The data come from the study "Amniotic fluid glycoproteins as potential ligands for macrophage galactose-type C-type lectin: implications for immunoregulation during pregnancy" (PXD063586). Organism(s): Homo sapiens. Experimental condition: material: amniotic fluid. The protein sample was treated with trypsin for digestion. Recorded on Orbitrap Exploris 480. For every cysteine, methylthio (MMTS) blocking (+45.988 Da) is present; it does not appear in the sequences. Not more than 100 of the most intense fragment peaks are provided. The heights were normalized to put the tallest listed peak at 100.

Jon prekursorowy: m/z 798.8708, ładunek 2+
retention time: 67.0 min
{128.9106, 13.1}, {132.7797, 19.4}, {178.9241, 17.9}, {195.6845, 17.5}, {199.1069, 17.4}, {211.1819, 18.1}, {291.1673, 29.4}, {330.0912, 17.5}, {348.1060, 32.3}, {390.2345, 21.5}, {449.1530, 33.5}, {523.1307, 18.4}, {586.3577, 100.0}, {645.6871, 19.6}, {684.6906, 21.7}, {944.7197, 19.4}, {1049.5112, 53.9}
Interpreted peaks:
291.1673  y3
390.2345  y4
586.3577  y6
1049.5112  y10
199.1069  b2
348.1060  b3
449.1530  b4
330.0912  b3-H2O
Possible sequences:
* TPCTVSCNIPVVSGK (good, 90%)
Formula: C65H113N17O21S4 | Calculated monoisotopic mass: 1595.7180 Da | Error: +5.7 ppm | Explained intensity: 65% | Backbone bonds with an ion: 7 of 14 | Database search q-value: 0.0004 | Observed mass: 1595.727 Da